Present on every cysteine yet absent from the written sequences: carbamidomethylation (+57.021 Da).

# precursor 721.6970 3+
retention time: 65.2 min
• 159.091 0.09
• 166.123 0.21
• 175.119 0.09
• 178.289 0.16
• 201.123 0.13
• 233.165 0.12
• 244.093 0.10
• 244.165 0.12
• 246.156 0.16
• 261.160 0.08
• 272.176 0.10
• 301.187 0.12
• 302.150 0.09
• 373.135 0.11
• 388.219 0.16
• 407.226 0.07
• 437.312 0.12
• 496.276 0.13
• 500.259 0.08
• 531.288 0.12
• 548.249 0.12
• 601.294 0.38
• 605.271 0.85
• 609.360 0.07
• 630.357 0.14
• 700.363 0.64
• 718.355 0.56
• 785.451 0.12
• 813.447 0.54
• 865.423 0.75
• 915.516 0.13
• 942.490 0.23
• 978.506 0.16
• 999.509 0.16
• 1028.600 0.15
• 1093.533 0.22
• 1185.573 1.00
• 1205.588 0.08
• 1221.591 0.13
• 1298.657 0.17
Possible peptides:
1. RTLDDVIEGADIFLGCSGPK 0.99
Modifications: only the fixed ones | Molecular formula: C93H151N25O32S | Monoisotopic mass: 2162.0678 Da | Mass error: +0.6 ppm | Bond coverage: 14 of 19 | Order not shown by the fragments: R1-D5, P19-K20
Ions assigned: 244.165 is y2 | 301.187 is y3 | 388.219 is y4 | 548.249 is y5 | 605.271 is y6 | 718.355 is y7 | 865.423 is y8 | 978.506 is y9 | 1093.533 is y10 | 1221.591 is y12 | 601.294 is b5 | 700.363 is b6 | 813.447 is b7 | 407.226 is b7++ | 942.490 is b8 | 999.509 is b9 | 500.259 is b9++ | 1185.573 is b11 | 1298.657 is b12 | 785.451 is a7 | 233.165 is int IF-CO | 244.093 is int GAD | 261.160 is int IF | 373.135 is int EGAD

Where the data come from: The sample analysed here came from Escherichia coli. Recorded for this sample: run type: fraction series; strain: K12; material: affinity pull-down eluate from cell lysate; genotype: SPA-tagged nusG; treatment: anti-FLAG pull-down, bait NusG; extract: sulfo-SDA crosslinked tryptic peptides, peptide size exclusion fraction; fraction: SEC fraction 08. The protein sample was treated with trypsin for digestion. Source instrument: Orbitrap Fusion Lumos.